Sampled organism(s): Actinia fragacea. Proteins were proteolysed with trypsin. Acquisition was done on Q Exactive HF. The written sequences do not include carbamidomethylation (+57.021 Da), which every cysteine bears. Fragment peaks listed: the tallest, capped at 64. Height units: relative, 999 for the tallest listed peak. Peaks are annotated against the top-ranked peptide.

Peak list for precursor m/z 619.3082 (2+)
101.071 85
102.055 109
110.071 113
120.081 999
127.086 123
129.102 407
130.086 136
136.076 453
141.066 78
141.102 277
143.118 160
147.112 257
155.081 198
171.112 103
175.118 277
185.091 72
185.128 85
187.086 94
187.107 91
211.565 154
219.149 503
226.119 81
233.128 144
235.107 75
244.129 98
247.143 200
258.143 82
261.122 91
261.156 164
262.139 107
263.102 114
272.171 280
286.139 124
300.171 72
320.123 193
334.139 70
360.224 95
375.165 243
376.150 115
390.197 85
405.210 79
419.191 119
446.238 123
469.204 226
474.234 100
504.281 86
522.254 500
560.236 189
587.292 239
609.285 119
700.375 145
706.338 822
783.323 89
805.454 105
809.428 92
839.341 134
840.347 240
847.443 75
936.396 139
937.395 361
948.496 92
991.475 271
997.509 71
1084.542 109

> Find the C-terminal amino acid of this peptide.
Lysine (K).

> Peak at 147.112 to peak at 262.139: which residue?
For a gap of 115.027, the match is aspartate (D), with residue mass 115.027.

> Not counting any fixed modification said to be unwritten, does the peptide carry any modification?
None.

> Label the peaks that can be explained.
147.112: y1 +K, 262.139: y2 +D, 522.254: y4 +PY, 609.285: y5 +S, 706.338: y6 +P, 991.475: y9 +DGI, 247.143: b2 +VF, 419.191: b4 +DG, 129.102: y1-H2O, 130.086: y1-NH3, 244.129: y2-H2O, 219.149: a2, 286.139: DGI internal, 320.123: FDG internal, 376.150: PYD internal, 560.236: PSPYD internal, 120.081: F immonium, 136.076: Y immonium

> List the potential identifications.
VFDGIPSPYDK
Confidence: confident
Alternatives: nothing close

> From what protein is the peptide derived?
Large ribosomal subunit protein uL13 (LOC116306645, A0A6P8IZI8, Actinia tenebrosa), residues 104 to 114.